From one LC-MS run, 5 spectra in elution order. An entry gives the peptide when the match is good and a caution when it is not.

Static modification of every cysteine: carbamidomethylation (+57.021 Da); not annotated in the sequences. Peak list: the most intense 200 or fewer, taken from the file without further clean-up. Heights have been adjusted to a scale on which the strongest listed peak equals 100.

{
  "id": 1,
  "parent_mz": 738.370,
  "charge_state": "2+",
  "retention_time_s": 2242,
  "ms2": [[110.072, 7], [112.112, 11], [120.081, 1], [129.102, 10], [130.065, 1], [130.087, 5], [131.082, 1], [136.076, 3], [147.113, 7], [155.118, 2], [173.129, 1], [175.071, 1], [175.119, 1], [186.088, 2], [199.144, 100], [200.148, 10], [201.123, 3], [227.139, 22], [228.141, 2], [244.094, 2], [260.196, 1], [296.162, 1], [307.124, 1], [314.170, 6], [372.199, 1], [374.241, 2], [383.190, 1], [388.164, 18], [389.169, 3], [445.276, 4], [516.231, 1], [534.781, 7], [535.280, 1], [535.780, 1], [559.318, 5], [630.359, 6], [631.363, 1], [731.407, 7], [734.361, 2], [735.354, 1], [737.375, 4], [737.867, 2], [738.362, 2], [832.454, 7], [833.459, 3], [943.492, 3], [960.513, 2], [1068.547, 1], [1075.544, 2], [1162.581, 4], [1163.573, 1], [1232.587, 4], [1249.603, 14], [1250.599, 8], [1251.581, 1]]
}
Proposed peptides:
  (+26.02)-SISSDQTTANANIK | 0.70
  other | 0.30
Annotation: a2 199.144, b2 227.139, y12 1249.603, a2 M+1 200.148, y1-H2O 129.102, y12 M+1 1250.599, y7 731.407, y1 147.113, y8 832.454, b3 314.170, y6 630.359, y1-NH3 130.087, y5 559.318, y11 1162.581, y12-NH3 1232.587, y4 445.276, y8 M+1 833.459, internal-IS 201.123, y9-NH3 943.492, y10 1075.544, y9 960.513, y3 374.241, internal-AN 186.088, internal-DQ 244.094, b2 M+1 228.141, internal-IS-CO 173.129, b5 516.231, b3-H2O 296.162, internal-SS 175.071, y2 260.196, y6 M+1 631.363, b4-H2O 383.190

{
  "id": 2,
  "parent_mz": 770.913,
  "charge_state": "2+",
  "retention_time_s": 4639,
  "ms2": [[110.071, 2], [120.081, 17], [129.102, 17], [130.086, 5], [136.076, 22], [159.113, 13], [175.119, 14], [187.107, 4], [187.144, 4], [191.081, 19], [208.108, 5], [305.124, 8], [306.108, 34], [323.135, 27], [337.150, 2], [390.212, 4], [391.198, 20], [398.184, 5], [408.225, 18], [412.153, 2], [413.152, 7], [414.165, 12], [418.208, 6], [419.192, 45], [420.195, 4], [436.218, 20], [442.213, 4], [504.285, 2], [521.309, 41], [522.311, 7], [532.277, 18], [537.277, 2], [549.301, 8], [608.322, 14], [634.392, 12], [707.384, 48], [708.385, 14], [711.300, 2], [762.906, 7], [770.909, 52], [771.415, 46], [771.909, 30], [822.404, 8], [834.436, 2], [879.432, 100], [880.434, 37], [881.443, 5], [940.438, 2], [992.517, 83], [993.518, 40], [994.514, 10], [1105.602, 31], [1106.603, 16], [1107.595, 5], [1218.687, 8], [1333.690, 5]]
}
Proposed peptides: none found

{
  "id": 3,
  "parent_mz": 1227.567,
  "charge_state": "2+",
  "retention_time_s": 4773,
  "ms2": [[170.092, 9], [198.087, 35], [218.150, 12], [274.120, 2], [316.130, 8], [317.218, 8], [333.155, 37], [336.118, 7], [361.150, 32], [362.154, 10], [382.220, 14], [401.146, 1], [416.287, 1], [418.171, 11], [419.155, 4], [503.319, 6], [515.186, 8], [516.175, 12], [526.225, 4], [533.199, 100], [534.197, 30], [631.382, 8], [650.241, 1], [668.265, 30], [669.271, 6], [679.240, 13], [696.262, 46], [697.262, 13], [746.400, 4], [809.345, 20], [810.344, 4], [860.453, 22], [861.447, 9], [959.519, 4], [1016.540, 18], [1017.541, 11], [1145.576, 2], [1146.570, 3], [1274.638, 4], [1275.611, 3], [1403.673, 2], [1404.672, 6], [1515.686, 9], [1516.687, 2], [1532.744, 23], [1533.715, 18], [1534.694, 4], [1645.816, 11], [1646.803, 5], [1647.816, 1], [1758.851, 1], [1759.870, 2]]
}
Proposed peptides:
  (+26.02)-NGYGDYLIEEEEGVNDQSVVAK | 0.85
  other | 0.15
Calculated mass: 2453.1234 Da; Backbone bonds with an ion: 18 of 21; Order taken from the database: N1-G2, I8-E9, A21-K22
Annotation: b5 533.199, b6 696.262, a3 333.155, b2 198.087, b3 361.150, a6 668.265, b5 M+1 534.197, y8 860.453, b7 809.345, y10 1016.540, b6 M+1 697.262, b6-NH3 679.240, y2 218.150, b5-NH3 516.175, y10 M+1 1017.541, y15 1645.816, b4 418.171, b3 M+1 362.154, a2 170.092, y14-NH3 1515.686, y6 631.382, y3 317.218, b5-H2O 515.186, internal-YGD 336.118, a6 M+1 669.271, y5 503.319, y12 1274.638, b7 M+1 810.344, y7 746.400, y9 959.519, y11 M+1 1146.570, y16 M+1 1759.870, y13 1403.673, y11 1145.576, y14-NH3 M+1 1516.687, y4 416.287, y16 1758.851, b4-NH3 401.146

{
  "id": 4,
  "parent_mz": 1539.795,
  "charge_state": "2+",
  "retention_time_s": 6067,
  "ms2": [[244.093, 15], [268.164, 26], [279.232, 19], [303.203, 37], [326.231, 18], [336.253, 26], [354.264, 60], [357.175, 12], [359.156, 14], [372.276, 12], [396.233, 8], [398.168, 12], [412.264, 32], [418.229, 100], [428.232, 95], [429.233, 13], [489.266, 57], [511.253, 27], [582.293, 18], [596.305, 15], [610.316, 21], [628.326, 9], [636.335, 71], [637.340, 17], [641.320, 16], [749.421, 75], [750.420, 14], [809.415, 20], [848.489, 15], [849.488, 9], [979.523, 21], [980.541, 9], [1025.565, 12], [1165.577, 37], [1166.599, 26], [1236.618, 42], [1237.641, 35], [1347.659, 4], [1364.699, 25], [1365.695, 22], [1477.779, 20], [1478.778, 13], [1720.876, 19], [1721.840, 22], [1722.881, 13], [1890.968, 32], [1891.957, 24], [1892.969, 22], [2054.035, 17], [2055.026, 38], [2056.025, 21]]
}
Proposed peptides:
  VVSVGDGIAQVYGLNEIQAGEMVLFAN(+0.98)GVK | 0.99
Calculated mass: 3077.5743 Da; Backbone bonds with an ion: 15 of 29; Order taken from the database: V1-V4, G5-V11, G13-L14, N15-E16, G20-E21, G28-K30
Annotation: y4 418.229, y7 749.421, y6 636.335, y5 489.266, y12 1236.618, y19 M+1 2055.026, y3 303.203, y11 1165.577, y18 1890.968, b3-H2O 268.164, y13 1364.699, y18 M+1 1891.957, y13 M+1 1365.695, y18 M+2 1892.969, y19 M+2 2056.025, y9 979.523, y14 1477.779, y16 1720.876, y6 M+1 637.340, y19 2054.035, y8 848.489, b7-H2O 596.305, internal-NE 244.093, y7 M+1 750.420, internal-SVGD 359.156, y14 M+1 1478.778, internal-LNE 357.175, b11 1025.565, y8 M+1 849.488, y26^2 1347.659

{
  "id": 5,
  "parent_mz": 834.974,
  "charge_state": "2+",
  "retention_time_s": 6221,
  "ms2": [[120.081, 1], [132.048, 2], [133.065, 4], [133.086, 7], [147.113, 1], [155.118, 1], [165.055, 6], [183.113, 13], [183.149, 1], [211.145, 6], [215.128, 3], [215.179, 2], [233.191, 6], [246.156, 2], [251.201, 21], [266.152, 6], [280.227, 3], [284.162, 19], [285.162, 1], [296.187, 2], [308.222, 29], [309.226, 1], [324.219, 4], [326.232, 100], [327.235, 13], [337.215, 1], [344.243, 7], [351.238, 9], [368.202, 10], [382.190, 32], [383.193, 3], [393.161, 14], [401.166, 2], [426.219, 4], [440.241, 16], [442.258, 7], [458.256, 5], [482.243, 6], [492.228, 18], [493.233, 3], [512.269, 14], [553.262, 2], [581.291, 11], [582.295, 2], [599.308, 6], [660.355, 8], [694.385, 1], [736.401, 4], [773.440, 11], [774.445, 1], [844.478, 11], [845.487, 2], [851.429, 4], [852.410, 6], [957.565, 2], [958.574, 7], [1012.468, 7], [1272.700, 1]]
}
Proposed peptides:
  (+26.02)-VGTLDSLLALGDDLLK | 0.90
Calculated mass: 1667.9346 Da; Backbone bonds with an ion: 10 of 15; Order taken from the database: V1-G2, G11-L15
Annotation: b3 284.162, b5 512.269, b2 183.113, b6-H2O 581.291, y8 844.478, y7 773.440, y6 660.355, b3-H2O 266.152, b6 599.308, internal-LGDD 401.166, y8 M+1 845.487, y9 957.565, b6-H2O M+1 582.295, a2 155.118, y12 1272.700, b7-H2O 694.385, b3 M+1 285.162, y7 M+1 774.445, y1 147.113

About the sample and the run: Material from Arabidopsis thaliana was analysed. The study sought candidate interactors of post-Golgi Rab GTPases in Arabidopsis roots. GFP-tagged RAB-A5c, RAB-A2a and RAB-G3f were pulled down with anti-GFP beads from crosslinked microsomes, with untagged wild-type Col-0 plants as control, about three replicates per line. Interactor lists were ranked by comparing the proteomes. Experimental condition: strain: Col-0; material: roots; treatment: naphthyl acetic acid; dose: 5 µM; time: 3 days after treatment (17 days growth); medium: 0.3x Murashige and Skoog, 1% sucrose, liquid; extract: anti-GFP co-immunoprecipitation of crosslinked microsomes. Proteins were cut into peptides with trypsin. The instrument in this experiment was Q Exactive.